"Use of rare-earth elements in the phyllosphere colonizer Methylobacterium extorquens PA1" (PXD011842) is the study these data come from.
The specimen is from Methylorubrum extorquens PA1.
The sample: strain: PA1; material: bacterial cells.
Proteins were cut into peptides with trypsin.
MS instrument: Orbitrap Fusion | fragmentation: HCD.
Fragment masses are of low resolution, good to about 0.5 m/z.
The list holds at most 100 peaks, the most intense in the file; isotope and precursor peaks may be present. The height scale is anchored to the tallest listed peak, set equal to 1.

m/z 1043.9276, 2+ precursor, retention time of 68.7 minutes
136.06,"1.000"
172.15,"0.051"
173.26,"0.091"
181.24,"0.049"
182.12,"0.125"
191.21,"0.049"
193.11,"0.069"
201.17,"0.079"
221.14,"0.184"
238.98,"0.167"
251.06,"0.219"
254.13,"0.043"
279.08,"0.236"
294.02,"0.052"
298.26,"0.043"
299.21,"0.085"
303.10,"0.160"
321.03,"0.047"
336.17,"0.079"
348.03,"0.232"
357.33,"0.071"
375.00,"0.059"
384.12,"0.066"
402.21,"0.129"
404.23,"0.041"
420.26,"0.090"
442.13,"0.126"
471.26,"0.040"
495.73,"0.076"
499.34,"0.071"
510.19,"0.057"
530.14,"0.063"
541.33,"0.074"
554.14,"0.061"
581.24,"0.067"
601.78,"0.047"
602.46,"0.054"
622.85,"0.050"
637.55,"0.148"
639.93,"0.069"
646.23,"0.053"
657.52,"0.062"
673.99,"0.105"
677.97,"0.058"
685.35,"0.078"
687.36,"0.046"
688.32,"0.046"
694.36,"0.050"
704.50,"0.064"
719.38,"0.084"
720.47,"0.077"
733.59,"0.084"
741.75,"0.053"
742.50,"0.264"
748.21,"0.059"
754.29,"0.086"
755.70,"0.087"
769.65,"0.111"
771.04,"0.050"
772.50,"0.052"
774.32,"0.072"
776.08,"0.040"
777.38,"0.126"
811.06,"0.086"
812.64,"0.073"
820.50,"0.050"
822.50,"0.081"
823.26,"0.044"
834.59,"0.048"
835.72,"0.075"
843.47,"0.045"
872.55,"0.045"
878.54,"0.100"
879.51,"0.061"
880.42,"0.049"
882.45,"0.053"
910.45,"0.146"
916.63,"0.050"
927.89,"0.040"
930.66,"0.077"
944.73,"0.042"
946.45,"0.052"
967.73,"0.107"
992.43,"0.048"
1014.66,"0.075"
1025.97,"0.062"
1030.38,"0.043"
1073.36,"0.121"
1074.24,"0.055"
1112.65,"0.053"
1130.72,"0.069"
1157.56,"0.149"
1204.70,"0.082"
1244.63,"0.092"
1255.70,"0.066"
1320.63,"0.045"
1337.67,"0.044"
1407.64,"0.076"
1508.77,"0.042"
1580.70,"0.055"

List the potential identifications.
DSYYGRPAYGGGYYDYGY (very strong)

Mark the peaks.
immonium Y (136.06), b6 (742.50), b3-H2O (348.03), y2-H2O (221.14), y2 (238.98), b8 (910.45), y3 (402.21), y1 (182.12), b9 (1073.36), b12 (1244.63), b7-NH3 (822.50), b13 (1407.64), b10 (1130.72), y3-H2O (384.12), b9 isotope (1074.24), b10-H2O (1112.65)

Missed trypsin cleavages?
No missed cleavages.